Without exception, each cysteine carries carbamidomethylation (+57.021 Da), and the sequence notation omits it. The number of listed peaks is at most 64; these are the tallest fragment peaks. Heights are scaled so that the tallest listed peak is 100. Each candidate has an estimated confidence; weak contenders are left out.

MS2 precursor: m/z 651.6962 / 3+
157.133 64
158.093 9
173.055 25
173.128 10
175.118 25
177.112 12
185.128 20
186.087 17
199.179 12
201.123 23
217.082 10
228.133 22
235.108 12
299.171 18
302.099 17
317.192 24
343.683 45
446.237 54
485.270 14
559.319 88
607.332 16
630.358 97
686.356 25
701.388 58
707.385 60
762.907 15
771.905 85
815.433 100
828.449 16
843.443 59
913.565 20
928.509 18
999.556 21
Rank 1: AIAEQTNLLALNAAIEAAR, 99%
Theoretical neutral mass: 1952.0691 Da
Precursor error: -1.2 ppm
Matched intensity: 57%
Cleavages seen: 10 of 18
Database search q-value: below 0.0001
Precursor neutral mass: 1952.067 Da
Order taken from the database: A1-I2, A3-L9
Ions assigned:
157.133 64 a2
158.093 9 y1-NH3
173.055 25 unassigned
173.128 10 unassigned
175.118 25 y1
177.112 12 unassigned
185.128 20 b2
186.087 17 internal NA
199.179 12 unassigned
201.123 23 unassigned
217.082 10 unassigned
228.133 22 internal NL
235.108 12 unassigned
299.171 18 internal ALN
302.099 17 unassigned
317.192 24 y3
343.683 45 unassigned
446.237 54 y4
485.270 14 unassigned
559.319 88 y5
607.332 16 unassigned
630.358 97 y6
686.356 25 unassigned
701.388 58 y7
707.385 60 unassigned
762.907 15 unassigned
771.905 85 unassigned
815.433 100 y8
828.449 16 unassigned
843.443 59 unassigned
913.565 20 unassigned
928.509 18 y9
999.556 21 y10

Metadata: The material is from Pseudomonas aeruginosa PAO1. Sample details: material: cells; medium: M9 minimal medium; time: 16 h (mid-log phase). Digestion protease: trypsin. Instrument used: Q Exactive.